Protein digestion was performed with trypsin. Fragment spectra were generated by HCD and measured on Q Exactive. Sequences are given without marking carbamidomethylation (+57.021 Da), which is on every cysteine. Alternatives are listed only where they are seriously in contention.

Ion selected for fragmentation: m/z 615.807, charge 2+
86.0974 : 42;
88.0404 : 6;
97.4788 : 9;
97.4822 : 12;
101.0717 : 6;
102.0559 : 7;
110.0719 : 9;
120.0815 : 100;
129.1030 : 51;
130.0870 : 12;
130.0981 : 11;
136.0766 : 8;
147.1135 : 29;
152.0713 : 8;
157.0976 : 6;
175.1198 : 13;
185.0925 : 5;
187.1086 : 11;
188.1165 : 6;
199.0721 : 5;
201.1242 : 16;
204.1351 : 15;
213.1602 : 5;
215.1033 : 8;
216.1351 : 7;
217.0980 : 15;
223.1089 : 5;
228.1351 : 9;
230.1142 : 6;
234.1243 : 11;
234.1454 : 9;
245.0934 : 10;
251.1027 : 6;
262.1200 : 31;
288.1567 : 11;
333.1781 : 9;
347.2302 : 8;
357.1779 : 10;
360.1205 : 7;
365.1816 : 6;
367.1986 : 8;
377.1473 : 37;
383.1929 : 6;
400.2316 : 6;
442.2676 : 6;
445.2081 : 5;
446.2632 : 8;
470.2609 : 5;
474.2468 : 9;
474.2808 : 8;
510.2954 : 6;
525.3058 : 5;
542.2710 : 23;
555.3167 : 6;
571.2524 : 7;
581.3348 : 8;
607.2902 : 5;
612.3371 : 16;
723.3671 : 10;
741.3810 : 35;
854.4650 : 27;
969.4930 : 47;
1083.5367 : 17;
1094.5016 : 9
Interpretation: FNDLESSYKK [almost certain, 99%]
Modified residues: none
Theoretical neutral mass: 1229.5928 Da
Share of listed intensity explained: 62%
Stretches of unproven order: S7-K9
Labelled peaks:
86.0974 : 42 (L/I immonium);
88.0404 : 6 (D immonium);
97.4788 : 9 (unknown);
97.4822 : 12 (unknown);
101.0717 : 6 (unknown);
102.0559 : 7 (E immonium);
110.0719 : 9 (unknown);
120.0815 : 100 (F immonium);
129.1030 : 51 (y1-H2O);
130.0870 : 12 (y1-NH3);
130.0981 : 11 (unknown);
136.0766 : 8 (Y immonium);
147.1135 : 29 (y1);
152.0713 : 8 (unknown);
157.0976 : 6 (unknown);
175.1198 : 13 (unknown);
185.0925 : 5 (unknown);
187.1086 : 11 (unknown);
188.1165 : 6 (unknown);
199.0721 : 5 (unknown);
201.1242 : 16 (unknown);
204.1351 : 15 (unknown);
213.1602 : 5 (unknown);
215.1033 : 8 (unknown);
216.1351 : 7 (unknown);
217.0980 : 15 (unknown);
223.1089 : 5 (internal SY-CO);
228.1351 : 9 (unknown);
230.1142 : 6 (unknown);
234.1243 : 11 (a2);
234.1454 : 9 (unknown);
245.0934 : 10 (b2-NH3);
251.1027 : 6 (internal SY);
262.1200 : 31 (b2);
288.1567 : 11 (unknown);
333.1781 : 9 (unknown);
347.2302 : 8 (unknown);
357.1779 : 10 (unknown);
360.1205 : 7 (b3-NH3);
365.1816 : 6 (unknown);
367.1986 : 8 (unknown);
377.1473 : 37 (b3);
383.1929 : 6 (unknown);
400.2316 : 6 (unknown);
442.2676 : 6 (unknown);
445.2081 : 5 (unknown);
446.2632 : 8 (unknown);
470.2609 : 5 (unknown);
474.2468 : 9 (unknown);
474.2808 : 8 (unknown);
510.2954 : 6 (unknown);
525.3058 : 5 (y4);
542.2710 : 23 (y9 2+);
555.3167 : 6 (unknown);
571.2524 : 7 (unknown);
581.3348 : 8 (unknown);
607.2902 : 5 (prec-NH3 2+);
612.3371 : 16 (y5);
723.3671 : 10 (y6-H2O);
741.3810 : 35 (y6);
854.4650 : 27 (y7);
969.4930 : 47 (y8);
1083.5367 : 17 (y9);
1094.5016 : 9 (unknown)